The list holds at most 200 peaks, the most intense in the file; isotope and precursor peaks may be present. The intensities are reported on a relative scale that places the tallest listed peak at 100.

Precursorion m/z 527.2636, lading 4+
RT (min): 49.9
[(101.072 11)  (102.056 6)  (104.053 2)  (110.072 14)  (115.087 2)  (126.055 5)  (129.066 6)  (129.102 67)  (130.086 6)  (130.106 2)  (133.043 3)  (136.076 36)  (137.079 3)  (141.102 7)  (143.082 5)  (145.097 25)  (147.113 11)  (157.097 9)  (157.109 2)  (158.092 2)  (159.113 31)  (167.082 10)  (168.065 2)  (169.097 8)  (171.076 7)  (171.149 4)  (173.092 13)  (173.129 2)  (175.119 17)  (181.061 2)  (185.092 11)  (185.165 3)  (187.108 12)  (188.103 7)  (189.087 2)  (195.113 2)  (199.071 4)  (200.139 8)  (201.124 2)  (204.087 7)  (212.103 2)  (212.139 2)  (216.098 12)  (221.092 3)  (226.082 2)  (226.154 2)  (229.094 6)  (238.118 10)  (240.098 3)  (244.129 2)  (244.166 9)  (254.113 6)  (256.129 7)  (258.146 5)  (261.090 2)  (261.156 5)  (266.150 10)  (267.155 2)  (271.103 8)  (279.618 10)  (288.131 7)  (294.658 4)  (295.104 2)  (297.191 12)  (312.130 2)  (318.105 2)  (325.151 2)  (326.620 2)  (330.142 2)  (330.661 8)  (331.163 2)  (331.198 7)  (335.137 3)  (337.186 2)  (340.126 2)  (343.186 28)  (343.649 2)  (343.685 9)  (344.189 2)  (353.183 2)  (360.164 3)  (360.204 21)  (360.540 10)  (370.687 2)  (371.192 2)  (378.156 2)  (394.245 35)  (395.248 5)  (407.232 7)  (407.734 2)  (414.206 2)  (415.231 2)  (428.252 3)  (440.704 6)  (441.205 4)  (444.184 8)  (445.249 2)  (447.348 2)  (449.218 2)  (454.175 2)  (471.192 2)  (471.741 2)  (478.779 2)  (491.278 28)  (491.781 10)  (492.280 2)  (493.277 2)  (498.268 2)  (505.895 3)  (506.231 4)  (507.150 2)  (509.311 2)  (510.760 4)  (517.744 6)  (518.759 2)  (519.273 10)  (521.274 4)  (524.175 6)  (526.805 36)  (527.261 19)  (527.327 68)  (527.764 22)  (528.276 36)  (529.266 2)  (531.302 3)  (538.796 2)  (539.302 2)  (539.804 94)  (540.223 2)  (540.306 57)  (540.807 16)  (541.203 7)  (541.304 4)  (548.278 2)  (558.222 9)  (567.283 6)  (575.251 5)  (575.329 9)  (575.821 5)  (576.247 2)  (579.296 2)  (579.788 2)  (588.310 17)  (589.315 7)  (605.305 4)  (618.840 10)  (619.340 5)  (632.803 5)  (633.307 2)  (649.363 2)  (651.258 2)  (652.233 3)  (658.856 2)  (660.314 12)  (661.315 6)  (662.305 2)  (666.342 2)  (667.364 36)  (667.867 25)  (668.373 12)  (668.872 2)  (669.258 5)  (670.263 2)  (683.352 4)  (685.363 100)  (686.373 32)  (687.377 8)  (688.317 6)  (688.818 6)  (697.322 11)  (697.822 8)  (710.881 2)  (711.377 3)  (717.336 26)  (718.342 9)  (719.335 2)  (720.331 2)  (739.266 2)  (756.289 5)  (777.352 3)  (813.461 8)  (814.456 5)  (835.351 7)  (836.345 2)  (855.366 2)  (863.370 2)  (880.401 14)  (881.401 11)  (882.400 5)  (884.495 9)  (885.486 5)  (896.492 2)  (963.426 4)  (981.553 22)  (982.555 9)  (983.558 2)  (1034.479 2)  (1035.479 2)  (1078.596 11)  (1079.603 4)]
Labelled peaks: 175.119 y_1 +R; 588.310 y_5; 294.658 y_5 2+; 685.363 y_6 +P; 343.186 y_6 2+; 813.461 y_7 +K; 407.232 y_7 2+; 884.495 y_8 +A; 981.553 y_9 +P; 491.278 y_9 2+; 1078.596 y_10 +P; 539.804 y_10 2+; 360.204 y_10 3+; 575.329 y_11 2+ +A; 618.840 y_12 2+ +S; 667.364 y_13 2+ +P; 445.249 y_13 3+; 710.881 y_14 2+ +S; 216.098 b_2 +NT; 330.142 b_3 +N; 444.184 b_4 +N; 558.222 b_5 +N; 157.109 y_1-H2O; 158.092 y_1-NH3; 658.856 y_13-NH3 2+; 199.071 b_2-NH3; 312.130 b_3-H2O; 540.223 b_5-H2O; 541.203 b_5-NH3; 669.258 b_6-NH3; 756.289 b_7-NH3; 188.103 a_2; 527.261 prec 4+; 141.102 int(AP-CO); 157.097 int(SP-CO); 167.082 int(SP-H2O); 169.097 int(AP); 171.076 int(ST-H2O); 185.092 int(SP); 189.087 int(ST); 195.113 int(PP); 200.139 int(AK); 226.154 int(KP); 229.094 int(NN); 238.118 int(PSA-H2O); 256.129 int(PSA); 266.150 int(APP); 297.191 int(PAK); 337.186 int(APPA); 353.183 int(PSAP); 394.245 int(PPAK); 471.192 int(NNNQ); 521.274 int(PSAPPA); 101.072 immonium Q; 267.155 int(APP) M+1; 343.685 y_6 2+ M+1; 344.189 y_6 2+ M+2; 360.540 y_10 3+ M+1; 395.248 int(PPAK) M+1; 407.734 y_7 2+ M+1; 491.781 y_9 2+ M+1; 492.280 y_9 2+ M+2; 540.306 y_10 2+ M+1; 540.807 y_10 2+ M+2; 541.304 y_10 2+ M+3; 589.315 y_5 M+1; 619.340 y_12 2+ M+1; 667.867 y_13 2+ M+1; 668.373 y_13 2+ M+2; 668.872 y_13 2+ M+3; 670.263 b_6-NH3 M+1; 711.377 y_14 2+ M+1; 982.555 y_9 M+1; 983.558 y_9 M+2; 1079.603 y_10 M+1
Sequence: NTNNNQSPSAPPAKPPSTQR, confident
PTMs: none | Protein's organism: Homo sapiens | Observed mass: 2105.025 Da | Residues whose order the peaks leave open: N1-T2, P16-Q19

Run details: The analysed material came from Homo sapiens. The sample: material: ejaculated spermatozoa. enzyme=trypsin. Which fragmentation method? HCD.